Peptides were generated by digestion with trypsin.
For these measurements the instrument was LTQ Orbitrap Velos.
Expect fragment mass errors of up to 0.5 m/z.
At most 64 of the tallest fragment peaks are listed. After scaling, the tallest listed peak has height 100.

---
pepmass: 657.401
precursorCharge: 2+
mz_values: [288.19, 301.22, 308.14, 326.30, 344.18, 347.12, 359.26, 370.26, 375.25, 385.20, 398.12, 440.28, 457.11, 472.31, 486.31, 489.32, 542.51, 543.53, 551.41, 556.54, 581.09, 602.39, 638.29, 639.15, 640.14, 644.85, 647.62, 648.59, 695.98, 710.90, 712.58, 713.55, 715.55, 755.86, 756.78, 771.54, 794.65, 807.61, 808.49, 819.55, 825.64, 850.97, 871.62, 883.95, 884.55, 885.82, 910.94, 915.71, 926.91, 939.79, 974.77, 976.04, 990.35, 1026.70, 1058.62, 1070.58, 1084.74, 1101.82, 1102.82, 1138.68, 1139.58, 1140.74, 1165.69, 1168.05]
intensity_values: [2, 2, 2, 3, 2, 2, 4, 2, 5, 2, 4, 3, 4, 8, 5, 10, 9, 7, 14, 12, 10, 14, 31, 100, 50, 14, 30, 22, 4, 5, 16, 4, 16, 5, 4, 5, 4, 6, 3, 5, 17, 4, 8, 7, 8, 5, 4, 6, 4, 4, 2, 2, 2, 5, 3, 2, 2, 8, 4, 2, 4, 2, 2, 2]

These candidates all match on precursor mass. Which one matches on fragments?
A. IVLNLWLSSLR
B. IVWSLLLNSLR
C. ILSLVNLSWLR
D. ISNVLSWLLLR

The peptide is IVWSLLLNSLR (B).

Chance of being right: 0.99
Assigned peaks: 288.19 -> y_2; 375.25 -> y_3; 489.32 -> y_4; 602.39 -> y_5; 715.55 -> y_6; 915.71 -> y_8; 1101.82 -> y_9; 551.41 -> y_9++; 486.31 -> b_4; 712.58 -> b_6; 825.64 -> b_7; 939.79 -> b_8; 1026.70 -> b_9; 472.31 -> y_4-NH3; 1084.74 -> y_9-NH3; 542.51 -> y_9-H2O++; 807.61 -> b_7-H2O; 713.55 -> b_6 13C; 808.49 -> b_7-H2O 13C; 1102.82 -> y_9 13C